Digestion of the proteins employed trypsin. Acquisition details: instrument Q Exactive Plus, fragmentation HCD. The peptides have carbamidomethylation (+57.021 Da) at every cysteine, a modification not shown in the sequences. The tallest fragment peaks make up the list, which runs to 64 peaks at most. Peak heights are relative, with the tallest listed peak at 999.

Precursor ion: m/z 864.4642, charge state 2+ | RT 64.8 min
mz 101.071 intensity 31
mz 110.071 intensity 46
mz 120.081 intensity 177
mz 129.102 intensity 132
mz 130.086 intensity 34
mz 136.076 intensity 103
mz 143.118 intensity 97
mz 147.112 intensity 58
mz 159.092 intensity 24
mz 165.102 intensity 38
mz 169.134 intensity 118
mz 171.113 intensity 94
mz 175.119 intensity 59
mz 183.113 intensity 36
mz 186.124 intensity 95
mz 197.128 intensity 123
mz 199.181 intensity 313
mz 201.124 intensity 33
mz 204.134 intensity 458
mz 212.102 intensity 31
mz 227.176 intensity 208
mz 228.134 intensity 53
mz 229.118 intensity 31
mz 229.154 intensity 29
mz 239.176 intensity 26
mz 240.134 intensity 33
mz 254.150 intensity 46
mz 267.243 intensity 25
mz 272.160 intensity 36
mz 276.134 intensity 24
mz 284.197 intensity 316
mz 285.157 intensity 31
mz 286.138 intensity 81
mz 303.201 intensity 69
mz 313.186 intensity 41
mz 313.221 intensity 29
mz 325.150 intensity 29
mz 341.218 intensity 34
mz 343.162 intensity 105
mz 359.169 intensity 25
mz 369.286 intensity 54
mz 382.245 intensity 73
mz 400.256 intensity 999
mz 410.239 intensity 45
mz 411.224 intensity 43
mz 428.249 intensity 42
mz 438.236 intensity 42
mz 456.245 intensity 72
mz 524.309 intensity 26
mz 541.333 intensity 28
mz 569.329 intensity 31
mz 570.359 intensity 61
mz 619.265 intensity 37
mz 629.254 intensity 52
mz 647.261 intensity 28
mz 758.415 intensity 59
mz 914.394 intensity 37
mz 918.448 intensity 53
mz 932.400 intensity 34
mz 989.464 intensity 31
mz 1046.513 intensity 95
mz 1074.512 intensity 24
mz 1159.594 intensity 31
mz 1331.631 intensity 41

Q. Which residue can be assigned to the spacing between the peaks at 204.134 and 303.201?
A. The gap amounts to 99.067; the matching residue is valine (V) at residue mass 99.068.

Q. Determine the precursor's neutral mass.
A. A neutral mass of 1726.914 Da follows from (m/z − 1.00728) × 2.

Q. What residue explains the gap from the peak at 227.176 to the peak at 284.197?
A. Observed 57.021, residue mass 57.021, matched to glycine (G).

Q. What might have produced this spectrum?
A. ILGLGDLGACGMGIPVGK, probability 99%

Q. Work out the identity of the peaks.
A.
147.112 → y(1) +K
204.134 → y(2) +G
303.201 → y(3) +V
400.256 → y(4) +P
570.359 → y(6) +GI
758.415 → y(8) +GM
918.448 → y(9) +C
1046.513 → y(11) +GA
1159.594 → y(12) +L
1331.631 → y(14) +GD
227.176 → b(2) +IL
284.197 → b(3) +G
569.329 → b(6) +LGD
129.102 → y(1)-H2O
130.086 → y(1)-NH3
186.124 → y(2)-H2O
382.245 → y(4)-H2O
199.181 → a(2)
541.333 → a(6)
143.118 → internal LG-CO
169.134 → internal PV-CO
171.113 → internal LG
197.128 → internal PV
201.124 → internal DL-CO
228.134 → internal GLG
229.118 → internal DL
254.150 → internal PVG
286.138 → internal LGD
341.218 → internal LGLG
343.162 → internal GLGD

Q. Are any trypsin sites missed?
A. Zero missed sites.

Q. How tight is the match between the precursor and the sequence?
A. Calculated m/z: 864.4628; error: +1.6 ppm.